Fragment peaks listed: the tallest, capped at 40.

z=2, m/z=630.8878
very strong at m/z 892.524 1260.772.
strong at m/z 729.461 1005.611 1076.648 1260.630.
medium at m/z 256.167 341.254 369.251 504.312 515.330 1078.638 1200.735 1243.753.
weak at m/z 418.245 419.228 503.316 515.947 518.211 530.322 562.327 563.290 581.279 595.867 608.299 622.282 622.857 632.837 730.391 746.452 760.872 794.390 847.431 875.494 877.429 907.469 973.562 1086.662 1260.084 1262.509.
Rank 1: ALAIYK[+86.0368]QVLR
Reliability: very likely, 90%
Matched intensity: 76%
Cleavages seen: 7 of 9
Fragment annotation: 256.167 -> b3, 341.254 -> a4, 369.251 -> b4, 503.316 -> y7++, 515.330 -> y4, 530.322 -> y8-NH3++, 562.327 -> internal-AIYK[+86.0368], 729.461 -> y5, 746.452 -> b6, 875.494 -> y6-NH3, 892.524 -> y6, 973.562 -> b8, 1005.611 -> y7, 1076.648 -> y8, 1086.662 -> b9, 1260.772 -> parent

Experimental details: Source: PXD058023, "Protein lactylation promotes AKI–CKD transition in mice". This one is from Mus musculus. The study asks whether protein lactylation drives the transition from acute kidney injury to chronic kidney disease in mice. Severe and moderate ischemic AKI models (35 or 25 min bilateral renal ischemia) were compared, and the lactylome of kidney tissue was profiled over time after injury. Sample conditions: material: kidney. Proteins were cut into peptides with trypsin. Mass spectrometer used: timsTOF Pro. The peak lists were processed by MaxQuant, which moves fragments of known charge to their 1+ m/z.